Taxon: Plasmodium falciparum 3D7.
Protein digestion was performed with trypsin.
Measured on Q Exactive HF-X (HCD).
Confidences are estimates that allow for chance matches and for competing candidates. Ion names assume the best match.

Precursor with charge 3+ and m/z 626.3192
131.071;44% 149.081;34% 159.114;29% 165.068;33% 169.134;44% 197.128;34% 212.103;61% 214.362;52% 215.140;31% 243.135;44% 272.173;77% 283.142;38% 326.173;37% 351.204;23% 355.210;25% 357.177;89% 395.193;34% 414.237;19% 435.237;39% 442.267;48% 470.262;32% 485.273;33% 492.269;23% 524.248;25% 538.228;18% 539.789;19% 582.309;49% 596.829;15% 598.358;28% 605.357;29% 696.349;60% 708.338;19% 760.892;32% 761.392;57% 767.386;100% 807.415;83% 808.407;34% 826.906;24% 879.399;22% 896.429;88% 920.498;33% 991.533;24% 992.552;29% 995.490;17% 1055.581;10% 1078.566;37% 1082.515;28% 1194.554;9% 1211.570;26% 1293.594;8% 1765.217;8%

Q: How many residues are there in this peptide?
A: Residue count: 16.

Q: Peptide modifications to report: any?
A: No reportable modification.

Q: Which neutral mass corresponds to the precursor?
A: Neutral mass = 3 × (m/z − 1.00728) = 1875.936 Da.

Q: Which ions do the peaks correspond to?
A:
int PV-CO 169.13
int PV 197.13
a2 215.14
b2 243.14
y2 272.17
y4-NH3^2 283.14
int PVE 326.17
b3 357.18
y3 435.24
a4 442.27
b4 470.26
y4 582.31
y5 696.35
y13^2 760.89
y13^2 M+1 761.39
y6 767.39
y7-NH3 879.40
y7 896.43
y8 995.49
y10-NH3 1194.55
y10 1211.57

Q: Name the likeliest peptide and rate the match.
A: LENIPVESVEANFYPR
Conf.: 0.99
Lower-ranked matches: n/a

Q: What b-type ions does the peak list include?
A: b2, b3 and b4.

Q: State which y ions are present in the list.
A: y2, y3, y4, y5, y6, y7, y8, y10 and y13.

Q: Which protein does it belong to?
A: Protein transport protein Sec24A (PF3D7_1361100, C0H5J6), residues 757 to 772.

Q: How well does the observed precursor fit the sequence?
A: Compared with the calculated m/z (626.3195), the error amounts to -0.5 ppm.